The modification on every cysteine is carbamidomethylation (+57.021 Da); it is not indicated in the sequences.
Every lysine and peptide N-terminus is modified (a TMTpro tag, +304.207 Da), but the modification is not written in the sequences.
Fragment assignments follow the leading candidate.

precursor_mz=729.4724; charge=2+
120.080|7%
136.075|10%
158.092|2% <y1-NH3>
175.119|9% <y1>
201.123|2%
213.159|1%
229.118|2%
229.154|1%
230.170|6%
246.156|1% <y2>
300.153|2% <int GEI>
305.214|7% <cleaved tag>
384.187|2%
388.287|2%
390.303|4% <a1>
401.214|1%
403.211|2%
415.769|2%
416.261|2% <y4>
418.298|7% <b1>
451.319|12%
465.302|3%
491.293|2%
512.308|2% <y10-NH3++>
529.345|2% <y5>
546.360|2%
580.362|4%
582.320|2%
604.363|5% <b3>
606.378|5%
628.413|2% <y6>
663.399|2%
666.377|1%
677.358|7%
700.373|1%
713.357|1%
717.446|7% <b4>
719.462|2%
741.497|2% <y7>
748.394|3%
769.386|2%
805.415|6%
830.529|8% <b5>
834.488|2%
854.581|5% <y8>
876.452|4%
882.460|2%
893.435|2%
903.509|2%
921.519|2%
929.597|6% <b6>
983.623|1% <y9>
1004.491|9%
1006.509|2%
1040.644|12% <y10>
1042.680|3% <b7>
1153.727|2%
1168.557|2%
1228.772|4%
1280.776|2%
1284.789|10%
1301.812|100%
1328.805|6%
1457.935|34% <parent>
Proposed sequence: IGEILVLVAAR, 0.99
PTMs: only the fixed ones; Monoisotopic mass: 1456.9302 Da; Mass error: +0.0 ppm; Matched intensity: 34%; Backbone bonds with an ion: 9 of 10; Protein: Pre-mRNA-processing factor 6 (Prpf6, Q91YR7); Species: Mus musculus; Observed mass: 1456.930 Da
Likely also present: WGEAGAEYVVESTGVFTTM(+15.99)EK, 4+, precursor 729.62. Ions: y1 451.319, y2 580.362, b3 677.358, b4 748.394, b5 805.415, b6 876.452, b8 1168.557

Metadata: The sample derives from Mus musculus. Experimental condition: material: chondrocytes; extract: total protein (unenriched); fraction: 01. Protease for the digest: trypsin. Instrument | Orbitrap Fusion Lumos.